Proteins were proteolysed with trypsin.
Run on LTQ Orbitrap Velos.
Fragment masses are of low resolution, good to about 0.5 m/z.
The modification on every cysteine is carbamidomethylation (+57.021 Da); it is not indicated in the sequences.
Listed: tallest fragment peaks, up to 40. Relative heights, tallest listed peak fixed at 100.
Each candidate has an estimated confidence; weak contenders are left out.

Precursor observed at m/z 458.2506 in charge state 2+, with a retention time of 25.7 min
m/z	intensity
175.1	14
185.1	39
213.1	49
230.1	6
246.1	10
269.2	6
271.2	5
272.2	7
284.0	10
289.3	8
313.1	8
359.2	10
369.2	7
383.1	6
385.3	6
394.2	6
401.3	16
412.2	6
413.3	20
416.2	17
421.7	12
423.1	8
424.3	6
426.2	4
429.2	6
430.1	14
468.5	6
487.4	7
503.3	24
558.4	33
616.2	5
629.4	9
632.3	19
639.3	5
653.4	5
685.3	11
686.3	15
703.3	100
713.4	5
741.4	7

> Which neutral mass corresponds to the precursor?
(m/z − 1.00728) × 2 = 914.487 Da.

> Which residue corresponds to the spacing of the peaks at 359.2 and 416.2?
Difference 57.0, in line with glycine (G) (residue mass 57.0).

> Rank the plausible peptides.
VLAESGSPR
ID confidence: near certain, 99%

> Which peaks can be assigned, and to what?
y1 175.1; a2 185.1; b2 213.1; y2 272.2; y3 359.2; a4 385.3; b4 413.3; y4 416.2; y5 503.3; y6 632.3; y7-18 685.3; y7-17 686.3; y7 703.3; a8 713.4; b8 741.4